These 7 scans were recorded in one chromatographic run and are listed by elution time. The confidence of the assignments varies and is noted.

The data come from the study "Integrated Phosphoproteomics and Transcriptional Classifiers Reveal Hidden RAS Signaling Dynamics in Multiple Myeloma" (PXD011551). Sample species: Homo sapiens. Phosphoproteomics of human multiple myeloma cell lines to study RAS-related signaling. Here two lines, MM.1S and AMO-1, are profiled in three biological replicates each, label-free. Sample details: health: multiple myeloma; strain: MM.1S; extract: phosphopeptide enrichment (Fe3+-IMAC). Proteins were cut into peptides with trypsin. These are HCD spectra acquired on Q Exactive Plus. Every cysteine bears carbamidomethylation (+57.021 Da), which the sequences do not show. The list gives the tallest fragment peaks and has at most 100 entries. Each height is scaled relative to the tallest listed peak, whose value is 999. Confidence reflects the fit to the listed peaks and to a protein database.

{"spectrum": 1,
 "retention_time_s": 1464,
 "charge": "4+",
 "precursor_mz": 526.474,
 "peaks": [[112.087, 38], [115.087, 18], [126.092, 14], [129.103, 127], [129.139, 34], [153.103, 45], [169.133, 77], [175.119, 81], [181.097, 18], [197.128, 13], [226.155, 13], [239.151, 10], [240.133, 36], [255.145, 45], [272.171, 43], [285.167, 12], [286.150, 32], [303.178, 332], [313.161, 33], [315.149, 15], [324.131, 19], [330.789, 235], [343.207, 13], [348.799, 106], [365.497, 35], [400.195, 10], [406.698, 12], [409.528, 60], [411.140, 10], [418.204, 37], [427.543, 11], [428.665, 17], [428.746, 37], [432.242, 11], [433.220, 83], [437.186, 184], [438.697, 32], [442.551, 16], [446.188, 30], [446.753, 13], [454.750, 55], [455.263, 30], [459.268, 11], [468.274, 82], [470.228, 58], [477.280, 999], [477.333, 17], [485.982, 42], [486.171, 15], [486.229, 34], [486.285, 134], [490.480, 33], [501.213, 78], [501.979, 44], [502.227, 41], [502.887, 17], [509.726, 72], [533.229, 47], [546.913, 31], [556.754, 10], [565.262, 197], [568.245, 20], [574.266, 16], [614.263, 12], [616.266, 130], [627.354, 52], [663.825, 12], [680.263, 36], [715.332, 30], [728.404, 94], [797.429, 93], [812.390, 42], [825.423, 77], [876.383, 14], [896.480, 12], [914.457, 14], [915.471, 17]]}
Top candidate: S[+79.9663]RSCREDQKPVM[+15.9949]DDQR
Confidence in the match: possible, 55%
Lower-ranked matches: SRS[+79.9663]CREDQKPVM[+15.9949]DDQR - possible, 45%
Same sequence; the site is what is uncertain.
Source protein: HLA class II histocompatibility antigen gamma chain (CD74, P04233)
Peak identities under the best match: 175.119: y1 | 303.178: y2 | 418.204: y3 | 533.229: y4 | 680.263: y5 | 876.383: y7 | 438.697: y7++ | 411.140: b3 | 428.665: b6++ | 486.171: b7++ | 285.167: y2-H2O | 286.150: y2-NH3 | 400.195: y3-H2O | 616.266: y5-CH4SO | 715.332: y6-CH4SO | 812.390: y7-CH4SO | 406.698: y7-CH4SO++ | 313.161: b3-H3PO4 | 315.149: b5-H3PO4++ | 437.186: b7-H3PO4++ | 501.213: b8-H3PO4++ | 565.262: b9-H3PO4++ | 501.979: prec-H3PO4++++ | 112.087: imm. R-NH3 | 502.227: prec-H3PO4++++ 13C

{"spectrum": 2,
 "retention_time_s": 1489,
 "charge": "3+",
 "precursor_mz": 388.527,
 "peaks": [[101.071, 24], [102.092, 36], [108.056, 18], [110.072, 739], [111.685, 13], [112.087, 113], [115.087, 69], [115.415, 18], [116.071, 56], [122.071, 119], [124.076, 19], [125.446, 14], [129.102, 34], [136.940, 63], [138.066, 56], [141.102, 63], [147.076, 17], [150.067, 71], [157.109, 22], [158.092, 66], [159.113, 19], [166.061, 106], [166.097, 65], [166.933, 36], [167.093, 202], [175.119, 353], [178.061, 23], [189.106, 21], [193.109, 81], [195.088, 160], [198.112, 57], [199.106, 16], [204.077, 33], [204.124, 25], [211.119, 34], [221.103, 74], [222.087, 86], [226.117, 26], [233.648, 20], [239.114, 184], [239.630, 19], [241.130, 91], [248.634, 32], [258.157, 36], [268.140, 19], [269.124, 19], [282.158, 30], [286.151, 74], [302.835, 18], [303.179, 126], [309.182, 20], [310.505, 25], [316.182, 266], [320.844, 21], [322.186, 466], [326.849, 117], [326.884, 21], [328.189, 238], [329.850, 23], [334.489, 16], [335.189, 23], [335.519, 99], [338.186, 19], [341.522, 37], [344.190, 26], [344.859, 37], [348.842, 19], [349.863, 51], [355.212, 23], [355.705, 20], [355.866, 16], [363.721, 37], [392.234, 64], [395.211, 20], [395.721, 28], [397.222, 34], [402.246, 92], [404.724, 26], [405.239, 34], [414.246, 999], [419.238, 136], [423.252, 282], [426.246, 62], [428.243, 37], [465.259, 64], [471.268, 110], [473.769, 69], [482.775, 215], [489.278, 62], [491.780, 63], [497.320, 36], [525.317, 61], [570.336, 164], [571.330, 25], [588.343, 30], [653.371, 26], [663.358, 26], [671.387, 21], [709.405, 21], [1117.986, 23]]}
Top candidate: THT[+79.9663]RVSVQR
Confidence in the match: possible, 60%
Lower-ranked matches: THTRVS[+79.9663]VQR - possible, 40%
Same sequence; the site is what is uncertain.
Source protein: Small ribosomal subunit protein uS5 (RPS2, P15880)
Peak identities under the best match: 175.119: y1 | 303.179: y2 | 402.246: y3 | 489.278: y4 | 588.343: y5 | 239.114: b2 | 157.109: y1-H2O | 158.092: y1-NH3 | 286.151: y2-NH3 | 471.268: y4-H2O | 570.336: y5-H2O | 363.721: y6-H2O++ | 414.246: y7-H3PO4++ | 482.775: y8-H3PO4++ | 221.103: b2-H2O | 239.630: b4-H3PO4++ | 211.119: a2 | 355.866: prec-H3PO4+++ | 101.071: imm. Q | 110.072: imm. H | 112.087: imm. R-NH3

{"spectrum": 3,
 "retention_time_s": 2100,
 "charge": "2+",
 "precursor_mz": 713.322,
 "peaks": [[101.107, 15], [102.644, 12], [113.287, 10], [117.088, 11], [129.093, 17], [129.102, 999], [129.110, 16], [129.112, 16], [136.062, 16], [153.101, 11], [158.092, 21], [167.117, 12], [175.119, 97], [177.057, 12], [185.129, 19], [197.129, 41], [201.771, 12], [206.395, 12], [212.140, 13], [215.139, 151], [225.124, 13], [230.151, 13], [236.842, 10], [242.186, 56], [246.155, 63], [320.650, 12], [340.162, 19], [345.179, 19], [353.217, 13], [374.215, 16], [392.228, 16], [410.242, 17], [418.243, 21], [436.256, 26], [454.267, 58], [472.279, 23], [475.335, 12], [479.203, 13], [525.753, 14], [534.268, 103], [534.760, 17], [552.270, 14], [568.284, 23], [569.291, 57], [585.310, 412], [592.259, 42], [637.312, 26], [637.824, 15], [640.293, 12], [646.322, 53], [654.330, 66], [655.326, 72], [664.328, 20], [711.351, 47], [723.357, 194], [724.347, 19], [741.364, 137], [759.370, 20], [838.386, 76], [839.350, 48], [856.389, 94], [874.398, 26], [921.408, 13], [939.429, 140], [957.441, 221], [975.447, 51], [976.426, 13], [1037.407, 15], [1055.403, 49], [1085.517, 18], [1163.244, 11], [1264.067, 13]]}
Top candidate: ELKTDSS[+79.9663]PNQAR
Confidence in the match: probable, 95%
Lower-ranked matches: none
Source protein: Polypyrimidine tract-binding protein 1 (PTBP1, P26599) | Order not shown by the fragments: E1-L2, S6-S7, P8-N9
Peak identities: 175.119: y1 | 246.155: y2 | 374.215: y3 | 585.310: y5 | 839.350: y7 | 1055.403: y9 | 592.259: y10++ | 472.279: b4 | 158.092: y1-NH3 | 568.284: y5-NH3 | 654.330: y6-H3PO4 | 741.364: y7-H3PO4 | 856.389: y8-H3PO4 | 957.441: y9-H3PO4 | 1037.407: y9-H2O | 1085.517: y10-H3PO4 | 640.293: y11-NH3++ | 225.124: b2-H2O | 353.217: b3-H2O | 454.267: b4-H2O | 569.291: b5-H2O | 215.139: a2 | 664.328: prec-H3PO4++ | 212.140: KT-H2O internal | 230.151: KT internal | 242.186: LK internal | 340.162: PNQ internal | 345.179: KTD internal | 101.107: imm. K | 129.112: imm. R

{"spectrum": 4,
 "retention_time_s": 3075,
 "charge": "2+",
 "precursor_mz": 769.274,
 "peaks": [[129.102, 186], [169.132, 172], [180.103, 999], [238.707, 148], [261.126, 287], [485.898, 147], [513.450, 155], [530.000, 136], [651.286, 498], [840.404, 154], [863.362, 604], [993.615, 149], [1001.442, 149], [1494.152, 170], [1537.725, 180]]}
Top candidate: IM[+15.9949]SCS[+79.9663]PDTQCSR
Confidence in the match: likely, 65%
Lower-ranked matches: IM[+15.9949]S[+79.9663]CSPDTQCSR - unlikely, 25%
Same sequence; the site is what is uncertain.
Source protein: (E3-independent) E2 ubiquitin-conjugating enzyme (UBE2O, Q9C0C9)
Peak identities under the best match: 651.286: y5 | 863.362: y7 | 261.126: b2

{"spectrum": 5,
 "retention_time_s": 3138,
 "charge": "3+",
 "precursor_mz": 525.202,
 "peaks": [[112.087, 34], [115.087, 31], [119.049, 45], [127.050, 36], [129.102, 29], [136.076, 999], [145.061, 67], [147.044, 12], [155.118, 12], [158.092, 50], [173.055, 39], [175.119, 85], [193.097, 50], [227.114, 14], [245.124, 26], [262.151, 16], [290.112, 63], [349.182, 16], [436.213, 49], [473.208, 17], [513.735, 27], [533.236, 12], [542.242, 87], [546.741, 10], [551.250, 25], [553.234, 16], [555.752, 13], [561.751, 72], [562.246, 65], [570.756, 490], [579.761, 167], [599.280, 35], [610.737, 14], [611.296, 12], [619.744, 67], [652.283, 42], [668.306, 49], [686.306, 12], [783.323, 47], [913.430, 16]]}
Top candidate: DGYGGSRDS[+79.9663]YSSSR
Confidence in the match: possible, 60%
Lower-ranked matches: DGYGGS[+79.9663]RDSYSSSR - unlikely, 35%
Same sequence; the site is what is uncertain.
Peak identities under the best match: 175.119: y1 | 262.151: y2 | 349.182: y3 | 436.213: y4 | 599.280: y5 | 619.744: y11++ | 173.055: b2 | 158.092: y1-NH3 | 245.124: y2-NH3 | 668.306: y6-H3PO4 | 783.323: y7-H3PO4 | 513.735: y9-H3PO4++ | 542.242: y10-H3PO4++ | 570.756: y11-H3PO4++ | 610.737: y11-H2O++ | 652.283: y12-H3PO4++ | 145.061: a2 | 112.087: imm. R-NH3 | 136.076: imm. Y

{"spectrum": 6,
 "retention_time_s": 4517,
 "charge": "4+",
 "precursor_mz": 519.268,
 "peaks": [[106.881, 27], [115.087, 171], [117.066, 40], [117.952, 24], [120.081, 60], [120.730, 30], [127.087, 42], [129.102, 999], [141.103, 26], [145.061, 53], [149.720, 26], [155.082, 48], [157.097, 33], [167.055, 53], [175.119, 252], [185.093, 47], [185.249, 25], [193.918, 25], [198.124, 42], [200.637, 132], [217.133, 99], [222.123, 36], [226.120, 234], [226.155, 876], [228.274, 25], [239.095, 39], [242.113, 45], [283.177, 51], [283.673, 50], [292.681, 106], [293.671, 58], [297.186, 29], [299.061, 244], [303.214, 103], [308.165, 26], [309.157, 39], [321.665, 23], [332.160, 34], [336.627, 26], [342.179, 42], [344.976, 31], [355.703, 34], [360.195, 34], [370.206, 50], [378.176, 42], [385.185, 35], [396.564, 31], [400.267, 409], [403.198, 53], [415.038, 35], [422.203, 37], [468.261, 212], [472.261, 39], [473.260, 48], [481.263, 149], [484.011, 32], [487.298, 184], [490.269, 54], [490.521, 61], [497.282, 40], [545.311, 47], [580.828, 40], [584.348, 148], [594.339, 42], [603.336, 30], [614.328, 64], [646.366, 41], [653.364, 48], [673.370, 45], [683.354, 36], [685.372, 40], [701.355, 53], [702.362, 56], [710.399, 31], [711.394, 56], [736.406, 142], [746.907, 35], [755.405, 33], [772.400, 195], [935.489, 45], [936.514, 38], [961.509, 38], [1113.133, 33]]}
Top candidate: SGPKPFSAPKPQTS[+79.9663]PSPKR
Confidence in the match: probable, 95%
Lower-ranked matches: none
Source protein: Adenylyl cyclase-associated protein 1 (CAP1, Q01518) | Order not shown by the fragments: S1-G2, P5-F6, P9-S14
Peak identities: 175.119: y1 | 303.214: y2 | 400.267: y3 | 200.637: y3++ | 487.298: y4 | 584.348: y5 | 292.681: y5++ | 145.061: b2 | 242.113: b3 | 370.206: b4 | 614.328: b6 | 701.355: b7 | 772.400: b8 | 283.673: y5-H2O++ | 755.405: y14-H3PO4++ | 683.354: b7-H2O | 342.179: b7-H2O++ | 490.269: b10-H2O++ | 117.066: a2 | 673.370: a7 | 283.177: GPK internal | 332.160: PFS internal | 403.198: PFSA internal | 120.081: imm. F

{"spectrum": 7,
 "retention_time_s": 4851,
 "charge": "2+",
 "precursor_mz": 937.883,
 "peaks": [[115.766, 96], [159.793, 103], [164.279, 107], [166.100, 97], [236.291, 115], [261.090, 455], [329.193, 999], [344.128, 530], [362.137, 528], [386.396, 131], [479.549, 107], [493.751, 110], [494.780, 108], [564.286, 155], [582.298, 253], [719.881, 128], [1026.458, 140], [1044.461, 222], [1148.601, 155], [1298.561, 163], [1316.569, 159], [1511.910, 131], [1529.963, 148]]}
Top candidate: METVSNASSSSNPSS[+79.9663]PGR
Confidence in the match: likely, 75%
Lower-ranked matches: METVSNASSSSNPS[+79.9663]SPGR - unlikely, 10%
Same sequence; the site is what is uncertain.
Source protein: Sister chromatid cohesion protein PDS5 homolog B (PDS5B, Q9NTI5)
Peak identities under the best match: 329.193: y3 | 261.090: b2 | 362.137: b3 | 582.298: y6-H3PO4 | 1044.461: y11-H3PO4 | 1316.569: y14-H3PO4 | 344.128: b3-H2O